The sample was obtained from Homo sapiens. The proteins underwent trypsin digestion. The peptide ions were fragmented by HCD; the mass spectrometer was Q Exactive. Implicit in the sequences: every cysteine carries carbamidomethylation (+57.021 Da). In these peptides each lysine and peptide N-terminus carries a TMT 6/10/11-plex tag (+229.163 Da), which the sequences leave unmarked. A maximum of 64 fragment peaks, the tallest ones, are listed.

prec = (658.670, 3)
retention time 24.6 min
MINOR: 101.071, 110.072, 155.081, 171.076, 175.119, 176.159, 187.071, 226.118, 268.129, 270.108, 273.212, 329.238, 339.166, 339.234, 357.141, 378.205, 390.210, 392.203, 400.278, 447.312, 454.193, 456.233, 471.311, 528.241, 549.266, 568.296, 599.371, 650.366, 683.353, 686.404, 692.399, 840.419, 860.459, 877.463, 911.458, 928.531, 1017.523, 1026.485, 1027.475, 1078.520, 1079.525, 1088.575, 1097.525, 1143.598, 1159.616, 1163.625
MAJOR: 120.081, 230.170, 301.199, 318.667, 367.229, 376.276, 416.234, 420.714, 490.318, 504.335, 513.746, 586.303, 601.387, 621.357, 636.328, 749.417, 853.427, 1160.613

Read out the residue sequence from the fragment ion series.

The precursor at m/z 658.670 with charge 3+ has a neutral mass of 1972.988 Da.

y series | from C-terminus | start H2O + H+ (19.018):
y1 376.276: +357.258 = K(+229.16)
y2 490.318: +114.042 = N
y3 621.357: +131.039 = M
y4 692.399: +71.042 = A
y5 749.417: +57.018 = G
Taking the last y ion from MH+ leaves 1224.58 = a gap, left open

Take a proton (1.007) as the start and read the b series from the N-terminus:
b1 367.229: +366.222 = H with the terminal +229.16
b ion 636.328: +269.099 = a gap, left open
b ion 840.419: +204.091 = a gap that fits F + G (order open)
b ion 911.458: +71.039 = A
b ion 1026.485: +115.027 = D
b ion 1097.525: +71.040 = A

From b 1097.525, y 749.417 and the neutral mass: 128.06 = Q

What the steps support is H[269.099][204.091]ADAQGAMNK; they leave the rest open.

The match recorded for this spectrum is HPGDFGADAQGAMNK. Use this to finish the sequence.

The gap of 269.099 is PGD, calculated 269.101.
The gap of 204.091 is FG, calculated 204.090.
Calculated mass 1972.983 Da; observed 1972.988 Da.

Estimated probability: 99%
Marked peaks: Imm-Q = 101.071, Imm-H = 110.072, Imm-F = 120.081, internal-PG = 155.081, internal-AD = 187.071, whole tag = 230.170, internal-PGD = 270.108, b4(2+) = 318.667, a1 = 339.234, b1 = 367.229, y1 = 376.276, b5(2+) = 392.203, b6(2+) = 420.714, b7(2+) = 456.233, y2 = 490.318, b8(2+) = 513.746, b9(2+) = 549.266, y3 = 621.357, b4 = 636.328, y4 = 692.399, y5 = 749.417, b6 = 840.419, b7 = 911.458, b8 = 1026.485, b9 = 1097.525